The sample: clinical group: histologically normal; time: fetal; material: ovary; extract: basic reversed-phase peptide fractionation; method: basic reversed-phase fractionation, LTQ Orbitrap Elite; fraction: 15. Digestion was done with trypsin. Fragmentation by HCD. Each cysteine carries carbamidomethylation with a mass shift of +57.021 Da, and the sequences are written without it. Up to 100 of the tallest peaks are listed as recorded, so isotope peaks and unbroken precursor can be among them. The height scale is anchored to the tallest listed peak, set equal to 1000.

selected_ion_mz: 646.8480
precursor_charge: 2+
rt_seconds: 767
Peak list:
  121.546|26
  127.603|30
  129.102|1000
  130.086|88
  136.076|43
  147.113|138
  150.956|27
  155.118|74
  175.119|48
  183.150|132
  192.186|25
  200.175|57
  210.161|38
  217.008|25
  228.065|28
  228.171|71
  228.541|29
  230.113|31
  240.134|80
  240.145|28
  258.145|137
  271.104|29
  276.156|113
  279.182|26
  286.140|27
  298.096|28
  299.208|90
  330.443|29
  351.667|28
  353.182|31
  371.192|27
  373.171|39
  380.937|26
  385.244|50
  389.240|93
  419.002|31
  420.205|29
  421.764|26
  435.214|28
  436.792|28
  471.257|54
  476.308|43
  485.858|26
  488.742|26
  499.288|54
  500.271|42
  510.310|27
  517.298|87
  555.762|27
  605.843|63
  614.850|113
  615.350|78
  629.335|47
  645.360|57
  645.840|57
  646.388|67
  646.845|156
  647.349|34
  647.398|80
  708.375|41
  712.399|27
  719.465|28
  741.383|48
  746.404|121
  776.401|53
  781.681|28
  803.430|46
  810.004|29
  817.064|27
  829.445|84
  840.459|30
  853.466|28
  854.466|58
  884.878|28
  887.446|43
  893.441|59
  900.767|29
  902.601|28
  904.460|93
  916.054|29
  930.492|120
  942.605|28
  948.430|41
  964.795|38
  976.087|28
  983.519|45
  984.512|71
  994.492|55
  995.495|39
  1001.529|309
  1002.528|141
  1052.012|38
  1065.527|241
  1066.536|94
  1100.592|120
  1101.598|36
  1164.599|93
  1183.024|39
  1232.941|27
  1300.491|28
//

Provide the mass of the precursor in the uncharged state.
That works out to 1291.681 Da: (m/z − 1.00728) × 2.

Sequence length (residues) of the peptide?
11 amino acid residues.

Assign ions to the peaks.
| m/z | ion |
|---|---|
| 147.11 | y1 |
| 276.16 | y2 |
| 389.24 | y3 |
| 517.30 | y4 |
| 746.40 | y6 |
| 893.44 | y7 |
| 994.49 | y8 |
| 1065.53 | y9 |
| 1164.60 | y10 |
| 228.17 | b2 |
| 299.21 | b3 |
| 776.40 | b7 |
| 904.46 | b8 |
| 129.10 | y1-H2O |
| 130.09 | y1-NH3 |
| 258.15 | y2-H2O |
| 499.29 | y4-H2O |
| 500.27 | y4-NH3 |
| 829.45 | y7-CH4SO |
| 930.49 | y8-CH4SO |
| 488.74 | y8-H2O^2+ |
| 1001.53 | y9-CH4SO |
| 1100.59 | y10-CH4SO |
| 210.16 | b2-H2O |
| 712.40 | b7-CH4SO |
| 840.46 | b8-CH4SO |
| 200.18 | a2 |
| 614.85 | precursor-CH4SO^2+ |
| 646.85 | precursor^2+ |
| 353.18 | int QLE-H2O |
| 371.19 | int QLE |
| 471.26 | int TQQL |
| 615.35 | precursor-CH4SO^2+ isotope |
| 647.35 | precursor^2+ isotope |
| 995.50 | y8 isotope |
| 1002.53 | y9-CH4SO isotope |
| 1066.54 | y9 isotope |
| 1101.60 | y10-CH4SO isotope |

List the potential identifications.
{"KVATM(ox)TQQLEK": "very strong"}